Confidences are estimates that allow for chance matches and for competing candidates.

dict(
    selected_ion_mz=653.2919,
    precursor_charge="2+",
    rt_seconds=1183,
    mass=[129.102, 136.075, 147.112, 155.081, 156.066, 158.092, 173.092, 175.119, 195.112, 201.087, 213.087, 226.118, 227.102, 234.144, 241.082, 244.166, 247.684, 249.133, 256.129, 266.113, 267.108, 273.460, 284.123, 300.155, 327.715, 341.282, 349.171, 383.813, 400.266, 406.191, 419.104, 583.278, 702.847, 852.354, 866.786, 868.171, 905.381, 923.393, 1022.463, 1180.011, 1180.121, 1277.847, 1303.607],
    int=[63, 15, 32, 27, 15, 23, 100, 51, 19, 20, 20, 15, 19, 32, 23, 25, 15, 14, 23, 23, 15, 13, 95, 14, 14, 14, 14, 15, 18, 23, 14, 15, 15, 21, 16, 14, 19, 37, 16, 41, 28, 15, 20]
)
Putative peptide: (+26)-EQVAEETSGDSK
Confidence: 90%
Intensity explained: 39% | Bond coverage: 8 of 11 | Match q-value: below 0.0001 | Source protein: Replication factor C subunit 1 (RFC1, P35251) | Residues: 557-568 | Organism: Homo sapiens
Fragment assignments: y1-H2O = 129.102, y1 = 147.112, b1 = 156.066, y2 = 234.144, a2 = 256.129, b2-H2O = 266.113, b2 = 284.123, int VAE = 300.155, y3 = 349.171, y4 = 406.191, y8 = 852.354, y9-H2O = 905.381, y9 = 923.393, y10 = 1022.463

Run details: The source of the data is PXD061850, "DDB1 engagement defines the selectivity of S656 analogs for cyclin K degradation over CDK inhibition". organism=Homo sapiens. The study characterises S656, a molecular glue degrader that drives CRL4-dependent degradation of cyclin K, found in a phenotypic screen of primary acute myeloid leukemia specimens. Whole-proteome mass spectrometry compared OCI-AML5 cells treated for 5 hours with 8 µM S656 or DMSO vehicle in biological triplicate. Experimental condition: strain: OCI-AML5; material: cells. Enzyme used for proteolysis: trypsin. Acquired on Q Exactive HF with HCD.